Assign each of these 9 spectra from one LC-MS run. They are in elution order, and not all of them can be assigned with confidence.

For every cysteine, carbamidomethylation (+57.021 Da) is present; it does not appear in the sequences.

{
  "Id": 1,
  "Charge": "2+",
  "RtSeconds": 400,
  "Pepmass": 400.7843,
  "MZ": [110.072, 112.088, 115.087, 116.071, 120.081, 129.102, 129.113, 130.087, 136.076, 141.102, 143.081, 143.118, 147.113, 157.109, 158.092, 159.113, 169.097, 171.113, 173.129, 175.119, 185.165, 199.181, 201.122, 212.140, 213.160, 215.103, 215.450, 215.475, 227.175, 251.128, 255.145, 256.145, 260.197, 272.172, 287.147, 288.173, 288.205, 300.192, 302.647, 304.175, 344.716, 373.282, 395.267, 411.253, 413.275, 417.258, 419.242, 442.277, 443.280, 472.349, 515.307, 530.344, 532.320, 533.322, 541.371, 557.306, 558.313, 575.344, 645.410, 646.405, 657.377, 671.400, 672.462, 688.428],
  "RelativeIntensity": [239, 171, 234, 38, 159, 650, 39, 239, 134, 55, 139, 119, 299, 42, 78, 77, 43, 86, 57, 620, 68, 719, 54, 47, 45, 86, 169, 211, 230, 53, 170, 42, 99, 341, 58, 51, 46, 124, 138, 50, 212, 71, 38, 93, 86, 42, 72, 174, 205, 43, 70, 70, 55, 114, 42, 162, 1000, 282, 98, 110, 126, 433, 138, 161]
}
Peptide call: KSLVLLK
ID confidence: strong, 90%
PTMs: none; Precursor mass error: +1.2 ppm; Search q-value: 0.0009; Neutral mass: 799.554 Da; Residues whose order the peaks leave open: S2-L3
Interpreted peaks:
129.102: y1-H2O
130.087: y1-NH3
147.113: y1
260.197: y2
373.282: y3
472.349: y4
541.371: b5
672.462: y6

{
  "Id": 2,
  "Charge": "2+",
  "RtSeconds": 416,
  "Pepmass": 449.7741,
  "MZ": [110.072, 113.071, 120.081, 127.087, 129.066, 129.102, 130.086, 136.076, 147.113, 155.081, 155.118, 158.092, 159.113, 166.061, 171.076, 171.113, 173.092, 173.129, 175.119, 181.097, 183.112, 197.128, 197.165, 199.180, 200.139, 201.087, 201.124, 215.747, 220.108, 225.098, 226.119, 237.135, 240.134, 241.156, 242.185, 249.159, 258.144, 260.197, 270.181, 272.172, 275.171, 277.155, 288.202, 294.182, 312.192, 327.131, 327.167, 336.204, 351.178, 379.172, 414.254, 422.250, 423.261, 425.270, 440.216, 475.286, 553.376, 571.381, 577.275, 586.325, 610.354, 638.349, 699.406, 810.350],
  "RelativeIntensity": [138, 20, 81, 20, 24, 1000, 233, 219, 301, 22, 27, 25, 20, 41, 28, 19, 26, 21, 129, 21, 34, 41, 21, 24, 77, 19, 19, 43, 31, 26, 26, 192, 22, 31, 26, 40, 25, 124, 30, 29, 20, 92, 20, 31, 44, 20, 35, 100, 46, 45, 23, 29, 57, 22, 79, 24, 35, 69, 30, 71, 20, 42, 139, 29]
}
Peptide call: AKLYYLK
ID confidence: very strong, 99%
PTMs: none; Precursor mass error: +1.4 ppm; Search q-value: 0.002; Neutral mass: 897.534 Da; Residues whose order the peaks leave open: none
Interpreted peaks:
129.102: y1-H2O
130.086: y1-NH3
136.076: Imm-Y
147.113: y1
183.112: b2-NH3
200.139: b2
242.185: y2-H2O
260.197: y2
414.254: y6++
423.261: y3
440.216: LYY internal
586.325: y4
699.406: y5

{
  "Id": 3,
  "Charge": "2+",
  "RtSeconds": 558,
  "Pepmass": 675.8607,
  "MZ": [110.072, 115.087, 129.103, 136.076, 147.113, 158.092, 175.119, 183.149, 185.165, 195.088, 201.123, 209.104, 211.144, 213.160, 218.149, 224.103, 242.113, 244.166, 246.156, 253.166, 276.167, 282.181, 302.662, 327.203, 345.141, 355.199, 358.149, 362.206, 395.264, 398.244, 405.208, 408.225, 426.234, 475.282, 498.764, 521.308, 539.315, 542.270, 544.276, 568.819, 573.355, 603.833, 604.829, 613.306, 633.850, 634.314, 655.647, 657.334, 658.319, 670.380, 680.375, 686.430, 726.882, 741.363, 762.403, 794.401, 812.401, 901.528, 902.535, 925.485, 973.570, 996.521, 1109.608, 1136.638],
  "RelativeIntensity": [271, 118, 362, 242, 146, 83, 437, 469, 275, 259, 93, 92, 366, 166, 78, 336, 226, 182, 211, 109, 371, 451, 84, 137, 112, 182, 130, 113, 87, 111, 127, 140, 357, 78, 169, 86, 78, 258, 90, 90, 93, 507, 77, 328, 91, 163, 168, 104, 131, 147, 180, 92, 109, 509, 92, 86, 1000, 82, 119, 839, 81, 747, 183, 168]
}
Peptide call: GSPLALAQAHETR
ID confidence: very strong, 99%
PTMs: none; Precursor mass error: +1.2 ppm; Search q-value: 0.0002; Neutral mass: 1349.707 Da; Residues whose order the peaks leave open: G1-S2
Interpreted peaks:
110.072: Imm-H
158.092: y1-NH3
175.119: y1
183.149: PL-CO internal
209.104: AH internal
211.144: PL internal
224.103: b3-H2O
242.113: b3
276.167: y2
282.181: PLA internal
327.203: a4
355.199: b4
395.264: PLAL internal
405.208: y3
408.225: b5-H2O
426.234: b5
498.764: y9++
521.308: b6-H2O
539.315: b6
542.270: y4
603.833: y11++
613.306: y5
741.363: y6
812.401: y7
925.485: y8
996.521: y9
1109.608: y10

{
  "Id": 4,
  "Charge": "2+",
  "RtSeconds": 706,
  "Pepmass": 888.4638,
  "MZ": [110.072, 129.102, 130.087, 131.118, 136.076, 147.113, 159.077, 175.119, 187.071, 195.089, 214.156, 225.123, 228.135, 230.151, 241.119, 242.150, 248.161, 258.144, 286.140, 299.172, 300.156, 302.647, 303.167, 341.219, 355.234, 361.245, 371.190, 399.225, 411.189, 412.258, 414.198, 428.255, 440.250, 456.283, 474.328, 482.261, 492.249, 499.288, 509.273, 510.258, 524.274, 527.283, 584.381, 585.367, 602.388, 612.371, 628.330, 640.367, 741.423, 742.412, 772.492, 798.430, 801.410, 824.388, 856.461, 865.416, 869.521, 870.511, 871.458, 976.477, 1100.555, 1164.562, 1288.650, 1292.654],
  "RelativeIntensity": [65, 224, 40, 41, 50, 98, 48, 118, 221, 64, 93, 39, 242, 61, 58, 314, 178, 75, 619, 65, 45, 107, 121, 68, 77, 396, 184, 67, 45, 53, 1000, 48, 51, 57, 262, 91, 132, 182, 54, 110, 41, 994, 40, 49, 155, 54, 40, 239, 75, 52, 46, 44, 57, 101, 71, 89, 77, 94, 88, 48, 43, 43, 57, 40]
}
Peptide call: LQELKDAIAGGSTPTM(ox)K
ID confidence: strong, 90%
PTMs: oxidation on M16; Precursor mass error: -0.3 ppm; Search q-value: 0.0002; Neutral mass: 1774.913 Da; Residues whose order the peaks leave open: L1-Q2, D6-A7, A9-T13, P14-M16
Interpreted peaks:
129.102: y1-H2O
130.087: y1-NH3
147.113: y1
214.156: a2
225.123: b2-NH3
230.151: y2-CH4SO
242.150: b2
371.190: b3
492.249: y4
584.381: a5
612.371: b5
798.430: b7
801.410: y9-CH4SO
856.461: p-CH4SO++
865.416: y9
1100.555: y12-CH4SO
1164.562: y12
1292.654: y13

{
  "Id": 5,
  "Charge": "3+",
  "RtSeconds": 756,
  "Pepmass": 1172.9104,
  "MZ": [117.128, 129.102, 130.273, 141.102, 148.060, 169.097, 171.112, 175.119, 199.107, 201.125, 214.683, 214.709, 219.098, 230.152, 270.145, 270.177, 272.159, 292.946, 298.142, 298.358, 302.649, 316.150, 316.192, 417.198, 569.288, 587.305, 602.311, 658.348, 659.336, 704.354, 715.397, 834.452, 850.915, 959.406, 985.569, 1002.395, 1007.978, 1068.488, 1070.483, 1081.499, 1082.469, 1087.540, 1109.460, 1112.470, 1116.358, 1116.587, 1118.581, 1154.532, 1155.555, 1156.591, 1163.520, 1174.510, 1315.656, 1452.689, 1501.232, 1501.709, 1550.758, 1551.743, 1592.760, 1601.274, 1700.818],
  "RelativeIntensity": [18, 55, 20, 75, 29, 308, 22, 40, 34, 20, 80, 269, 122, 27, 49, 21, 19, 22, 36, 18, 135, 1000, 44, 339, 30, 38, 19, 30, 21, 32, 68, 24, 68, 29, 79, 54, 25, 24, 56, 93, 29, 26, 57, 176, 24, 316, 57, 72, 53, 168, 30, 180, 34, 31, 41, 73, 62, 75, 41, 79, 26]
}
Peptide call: LGVSETKPQESSAKEEPTDAGKETETTAVVTPAE
ID confidence: strong, 90%
PTMs: none; Precursor mass error: +2.6 ppm; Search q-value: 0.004; Neutral mass: 3515.709 Da; Residues whose order the peaks leave open: L1-G2, S4-T6, P8-S11, S12-E16, P17-V29
Interpreted peaks:
141.102: PA-CO internal
148.060: y1
169.097: PA internal
171.112: b2
199.107: PT internal
219.098: y2
270.145: TPA internal
270.177: b3
272.159: TAV internal
298.142: y3-H2O
316.150: y3
417.198: y4
569.288: b6-H2O
587.305: b6
715.397: b7
850.915: b16++
1156.591: b11
1501.232: b29++
1550.758: b30++
1592.760: b31-NH3++
1601.274: b31++
1700.818: b16

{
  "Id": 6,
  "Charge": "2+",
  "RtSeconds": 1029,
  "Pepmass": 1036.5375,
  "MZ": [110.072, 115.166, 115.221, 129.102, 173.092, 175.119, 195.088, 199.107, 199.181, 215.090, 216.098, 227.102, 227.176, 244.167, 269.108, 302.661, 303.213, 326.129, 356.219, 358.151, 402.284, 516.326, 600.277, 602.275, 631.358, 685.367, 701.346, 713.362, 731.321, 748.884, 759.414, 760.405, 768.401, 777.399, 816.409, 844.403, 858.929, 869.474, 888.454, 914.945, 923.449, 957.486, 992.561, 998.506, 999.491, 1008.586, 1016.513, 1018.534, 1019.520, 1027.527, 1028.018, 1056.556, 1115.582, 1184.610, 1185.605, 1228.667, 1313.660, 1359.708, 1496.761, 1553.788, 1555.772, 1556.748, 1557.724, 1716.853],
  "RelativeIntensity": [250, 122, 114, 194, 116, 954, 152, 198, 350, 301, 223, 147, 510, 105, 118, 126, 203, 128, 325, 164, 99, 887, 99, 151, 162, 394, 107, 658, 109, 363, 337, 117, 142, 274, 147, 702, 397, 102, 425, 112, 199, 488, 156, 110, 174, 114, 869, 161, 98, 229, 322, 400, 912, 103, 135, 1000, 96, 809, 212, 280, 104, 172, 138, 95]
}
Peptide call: LLEYGHMLVQEQDNVKR
ID confidence: very strong, 99%
PTMs: none; Precursor mass error: +4.0 ppm; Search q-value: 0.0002; Neutral mass: 2071.060 Da; Residues whose order the peaks leave open: none
Interpreted peaks:
110.072: Imm-H
175.119: y1
195.088: GH internal
199.181: a2
227.176: b2
269.108: HM internal
303.213: y2
326.129: GHM internal
356.219: b3
358.151: YGH internal
402.284: y3
516.326: y4
631.358: y5
685.367: a6
713.362: b6
748.884: y12++
759.414: y6
777.399: y13++
816.409: a7
844.403: b7
858.929: y14++
888.454: y7
914.945: y15-NH3++
923.449: y15++
957.486: b8
998.506: y8-H2O
999.491: y8-NH3
1016.513: y8
1027.527: p-H2O++
1028.018: p-NH3++
1056.556: b9
1115.582: y9
1184.610: b10
1185.605: b10 isotope
1228.667: y10
1313.660: b11
1359.708: y11
1496.761: y12
1553.788: y13
1556.748: b13
1716.853: y14

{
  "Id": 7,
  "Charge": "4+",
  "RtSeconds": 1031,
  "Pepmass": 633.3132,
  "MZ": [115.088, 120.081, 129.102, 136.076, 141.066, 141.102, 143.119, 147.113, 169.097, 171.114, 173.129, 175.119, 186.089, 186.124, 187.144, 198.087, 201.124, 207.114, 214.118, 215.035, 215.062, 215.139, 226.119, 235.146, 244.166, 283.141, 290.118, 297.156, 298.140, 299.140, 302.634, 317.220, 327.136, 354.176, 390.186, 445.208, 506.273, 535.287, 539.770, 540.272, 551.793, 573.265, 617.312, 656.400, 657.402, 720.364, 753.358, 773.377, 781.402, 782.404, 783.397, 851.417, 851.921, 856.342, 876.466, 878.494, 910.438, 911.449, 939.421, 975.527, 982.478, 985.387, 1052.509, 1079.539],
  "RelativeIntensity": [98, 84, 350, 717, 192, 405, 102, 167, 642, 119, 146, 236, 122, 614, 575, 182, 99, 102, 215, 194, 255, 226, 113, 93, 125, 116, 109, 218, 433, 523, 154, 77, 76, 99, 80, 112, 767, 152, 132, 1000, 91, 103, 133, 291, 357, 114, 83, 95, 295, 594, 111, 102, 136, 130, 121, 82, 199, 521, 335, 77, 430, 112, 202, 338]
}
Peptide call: NVTIANSEGVQEADRTSEGFHIR
ID confidence: weak, 60%
Next best: something unlisted, weak, 40%
Neutral mass: 2529.224 Da
Interpreted peaks:
120.081: Imm-F
175.119: y1
186.124: a2
214.118: b2
297.156: b3-H2O
298.140: b3-NH3
551.793: y9++
773.377: y13++
851.417: y15++
851.921: y15++ isotope

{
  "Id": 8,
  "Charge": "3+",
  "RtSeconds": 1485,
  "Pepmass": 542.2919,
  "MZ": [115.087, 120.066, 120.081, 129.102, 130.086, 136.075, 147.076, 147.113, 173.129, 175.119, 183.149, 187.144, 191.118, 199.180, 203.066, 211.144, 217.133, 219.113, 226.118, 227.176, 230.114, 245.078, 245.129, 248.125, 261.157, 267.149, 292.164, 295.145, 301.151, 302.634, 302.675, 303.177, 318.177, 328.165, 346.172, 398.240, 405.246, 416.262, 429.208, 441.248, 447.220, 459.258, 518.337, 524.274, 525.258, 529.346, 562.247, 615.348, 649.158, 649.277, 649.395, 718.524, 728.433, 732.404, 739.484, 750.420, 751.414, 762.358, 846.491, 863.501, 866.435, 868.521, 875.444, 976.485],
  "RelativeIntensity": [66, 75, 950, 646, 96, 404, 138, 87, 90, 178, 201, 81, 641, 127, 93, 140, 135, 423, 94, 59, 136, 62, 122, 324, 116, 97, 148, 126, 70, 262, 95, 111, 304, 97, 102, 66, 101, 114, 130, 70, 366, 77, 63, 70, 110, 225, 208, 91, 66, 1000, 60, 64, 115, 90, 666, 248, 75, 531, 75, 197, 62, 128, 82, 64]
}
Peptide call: YKLPFTLLSDEGNK
ID confidence: very strong, 99%
PTMs: none; Precursor mass error: +1.9 ppm; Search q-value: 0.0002; Neutral mass: 1623.854 Da; Residues whose order the peaks leave open: Y1-K2, P4-F5
Interpreted peaks:
120.081: Imm-F
129.102: y1-H2O
130.086: y1-NH3
136.075: Imm-Y
147.113: y1
183.149: LP-CO internal
199.180: LL-CO internal
203.066: SD internal
211.144: LP internal
217.133: PF-CO internal
227.176: LL internal
245.078: DE internal
245.129: PF internal
261.157: y2
292.164: b2
301.151: y3-NH3
318.177: y3
405.246: b3
429.208: y4-H2O
447.220: y4
459.258: LPFT internal
562.247: y5
649.277: y6
732.404: b6-H2O
750.420: b6
762.358: y7
863.501: b7
875.444: y8
976.485: y9

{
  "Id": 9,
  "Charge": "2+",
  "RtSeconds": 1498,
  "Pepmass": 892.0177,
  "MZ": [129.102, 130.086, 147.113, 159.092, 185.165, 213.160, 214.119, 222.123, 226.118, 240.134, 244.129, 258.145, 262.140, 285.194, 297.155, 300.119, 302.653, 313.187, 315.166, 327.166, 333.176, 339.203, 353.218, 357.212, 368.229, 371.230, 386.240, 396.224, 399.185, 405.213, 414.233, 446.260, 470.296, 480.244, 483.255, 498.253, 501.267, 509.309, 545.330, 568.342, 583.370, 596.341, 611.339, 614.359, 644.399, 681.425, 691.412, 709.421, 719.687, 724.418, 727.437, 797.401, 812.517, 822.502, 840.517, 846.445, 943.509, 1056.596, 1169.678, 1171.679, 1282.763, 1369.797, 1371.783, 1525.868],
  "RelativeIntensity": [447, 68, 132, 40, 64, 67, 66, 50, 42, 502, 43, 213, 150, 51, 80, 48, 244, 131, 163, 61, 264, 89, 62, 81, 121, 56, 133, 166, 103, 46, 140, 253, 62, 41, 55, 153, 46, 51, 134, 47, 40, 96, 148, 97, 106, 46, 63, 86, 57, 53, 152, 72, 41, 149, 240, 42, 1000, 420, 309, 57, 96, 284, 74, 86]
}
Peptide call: EKGVSLLLPSDVVIADK
ID confidence: very strong, 99%
PTMs: none; Precursor mass error: +3.9 ppm; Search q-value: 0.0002; Neutral mass: 1782.021 Da; Residues whose order the peaks leave open: E1-K2, P9-D11
Interpreted peaks:
129.102: y1-H2O
130.086: y1-NH3
147.113: y1
185.165: VI-CO internal
213.160: VI internal
240.134: b2-H2O
244.129: y2-H2O
258.145: b2
262.140: y2
285.194: KGV internal
297.155: b3-H2O
300.119: PSD internal
315.166: b3
333.176: y3
357.212: GVSL internal
386.240: a4
396.224: b4-H2O
399.185: PSDV internal
414.233: b4
446.260: y4
483.255: b5-H2O
498.253: PSDVV internal
501.267: b5
545.330: y5
596.341: b6-H2O
611.339: b12-NH3++
614.359: b6
644.399: y6
709.421: b7-H2O
727.437: b7
822.502: b8-H2O
840.517: b8
943.509: y9
1056.596: y10
1169.678: y11
1282.763: y12
1369.797: y13
1525.868: y15

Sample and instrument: Sample: Brachypodium distachyon. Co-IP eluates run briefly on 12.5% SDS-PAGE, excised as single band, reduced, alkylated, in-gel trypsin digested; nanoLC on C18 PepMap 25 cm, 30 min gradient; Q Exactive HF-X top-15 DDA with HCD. Sample details: material: leaf; health: healthy; extract: co-immunoprecipitation eluate, in-gel trypsin digest. Protease: trypsin. Fragmentation was done with HCD.